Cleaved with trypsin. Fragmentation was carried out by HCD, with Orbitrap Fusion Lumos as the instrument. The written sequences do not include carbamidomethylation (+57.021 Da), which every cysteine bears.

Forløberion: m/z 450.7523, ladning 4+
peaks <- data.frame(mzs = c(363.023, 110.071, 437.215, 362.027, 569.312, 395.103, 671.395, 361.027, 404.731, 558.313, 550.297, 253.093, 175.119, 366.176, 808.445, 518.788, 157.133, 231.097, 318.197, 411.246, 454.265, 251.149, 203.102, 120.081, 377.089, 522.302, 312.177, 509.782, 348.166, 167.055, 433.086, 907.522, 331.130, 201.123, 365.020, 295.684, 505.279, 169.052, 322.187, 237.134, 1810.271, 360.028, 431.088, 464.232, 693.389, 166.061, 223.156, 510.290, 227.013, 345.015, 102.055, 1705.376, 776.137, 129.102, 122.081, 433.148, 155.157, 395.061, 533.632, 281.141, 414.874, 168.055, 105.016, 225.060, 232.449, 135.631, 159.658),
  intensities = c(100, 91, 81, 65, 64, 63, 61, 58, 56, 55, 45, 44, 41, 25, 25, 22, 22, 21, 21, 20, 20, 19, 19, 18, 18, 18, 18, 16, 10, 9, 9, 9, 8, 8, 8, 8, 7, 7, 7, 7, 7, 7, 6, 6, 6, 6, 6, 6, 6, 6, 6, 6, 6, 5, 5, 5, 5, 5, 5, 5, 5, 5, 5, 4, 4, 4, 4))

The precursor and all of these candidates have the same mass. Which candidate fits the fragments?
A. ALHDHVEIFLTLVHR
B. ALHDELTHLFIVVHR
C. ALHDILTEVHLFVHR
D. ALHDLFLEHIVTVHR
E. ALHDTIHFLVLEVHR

Option C.

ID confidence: high, 99%
Fragment assignments:
imm. E 102.055
imm. H 110.071
imm. F 120.081
a2 157.133
y1 175.119
int TE-CO 203.102
int LH-CO 223.156
int TE 231.097
int VH 237.134
int LH 251.149
int HD 253.093
y2 312.177
b3 322.187
int LHD 366.176
y6++ 404.731
y3 411.246
b4 437.215
y7++ 454.265
y8-H2O++ 509.782
y8++ 518.788
a5 522.302
b5 550.297
y4 558.313
y9++ 569.312
y5 671.395
y6 808.445
y7 907.522